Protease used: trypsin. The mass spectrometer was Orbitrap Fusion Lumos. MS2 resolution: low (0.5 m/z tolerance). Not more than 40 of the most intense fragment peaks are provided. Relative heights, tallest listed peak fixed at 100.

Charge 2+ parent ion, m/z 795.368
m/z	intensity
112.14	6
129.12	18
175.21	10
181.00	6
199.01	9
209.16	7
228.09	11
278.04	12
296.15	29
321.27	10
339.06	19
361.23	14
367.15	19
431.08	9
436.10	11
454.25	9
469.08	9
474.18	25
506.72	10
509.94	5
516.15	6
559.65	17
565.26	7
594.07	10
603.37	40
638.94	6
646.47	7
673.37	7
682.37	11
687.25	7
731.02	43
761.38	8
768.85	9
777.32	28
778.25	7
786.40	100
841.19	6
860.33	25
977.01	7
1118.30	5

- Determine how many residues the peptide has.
  14 amino acid residues.

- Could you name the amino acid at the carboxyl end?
  R, that is, arginine.

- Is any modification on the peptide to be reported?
  No, none to report.

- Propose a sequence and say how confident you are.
    EPSASEEEKELGER | 0.99

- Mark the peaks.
  y1 at 175.21 | a2 at 199.01 | b2-H2O at 209.16 | b3-H2O at 296.15 | y3 at 361.23 | b4-H2O at 367.15 | y7²⁺ at 431.08 | b5-H2O at 454.25 | y4 at 474.18 | y9²⁺ at 559.65 | y5 at 603.37 | y11²⁺ at 638.94 | y12-H2O²⁺ at 673.37 | y12²⁺ at 682.37 | y13²⁺ at 731.02 | prec-H2O²⁺ at 786.40 | b8-H2O at 841.19 | y7 at 860.33 | y9 at 1118.30

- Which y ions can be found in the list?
  y1, y3, y4, y5, y7, y9, y11, y12 and y13.

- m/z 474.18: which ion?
  mz=474.18; ion=y4; description=the last 4 residues (LGER), charge 1+

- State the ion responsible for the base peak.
  The peak at m/z 786.40 comes from prec-H2O²⁺, that is, the whole peptide after loss of water.